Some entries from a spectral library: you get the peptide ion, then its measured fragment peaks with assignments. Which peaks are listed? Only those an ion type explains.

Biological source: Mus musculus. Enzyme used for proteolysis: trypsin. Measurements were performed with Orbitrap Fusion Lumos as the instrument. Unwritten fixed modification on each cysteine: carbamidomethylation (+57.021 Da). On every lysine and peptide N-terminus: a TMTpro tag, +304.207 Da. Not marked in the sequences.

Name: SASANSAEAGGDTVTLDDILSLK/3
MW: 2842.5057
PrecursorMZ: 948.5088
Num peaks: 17
187.143 7 int(TL-CO)
215.138 8 int(TL)
305.214 43 whole tag
392.245 11 b1
451.319 100 y1
550.314 9 b3
564.403 16 y2
621.352 9 b4
651.435 21 y3
735.393 15 b5
764.517 17 y4
794.434 7 a6
822.425 16 b6
875.453 18 b7-H2O
893.461 15 b7
1022.505 24 b8
1093.542 15 b9
Chance of being right: 99%

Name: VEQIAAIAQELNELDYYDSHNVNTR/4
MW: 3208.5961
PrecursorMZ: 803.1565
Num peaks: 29
136.075 12 Imm-Y
175.118 6 y1
185.128 5 int(IA)
200.102 7 int(AQ)
228.133 5 int(LN)
244.092 7 int(NE)
258.107 6 int(EQ)
305.214 11 whole tag
329.145 7 int(AQE)
357.176 6 int(ELN)
376.287 5 a1
390.209 6 y3
404.282 17 b1
533.324 23 b2
603.320 11 y5
633.389 7 a3
661.383 100 b3
740.378 13 y6
774.466 39 b4
827.410 25 y7
845.503 46 b5
916.540 40 b6
942.436 19 y8
1105.501 20 y9
1268.563 25 y10
1383.590 25 y11
1496.672 12 y12
1625.716 5 y13
1739.758 7 y14
Chance of being right: 99%

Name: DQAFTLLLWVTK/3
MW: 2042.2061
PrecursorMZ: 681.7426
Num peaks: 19
120.080 33 Imm-F
159.091 25 Imm-W
215.139 8 int(TL)
305.214 16 whole tag
420.240 13 b1
451.319 62 y1
548.299 13 b2
552.367 67 y2
619.336 35 b3
651.435 32 y3
766.405 27 b4
837.514 19 y4
849.441 100 b5-H2O
867.452 74 b5
962.525 41 b6-H2O
980.536 43 b6
1093.620 27 b7
1206.702 10 b8
1392.784 8 b9
Chance of being right: 99%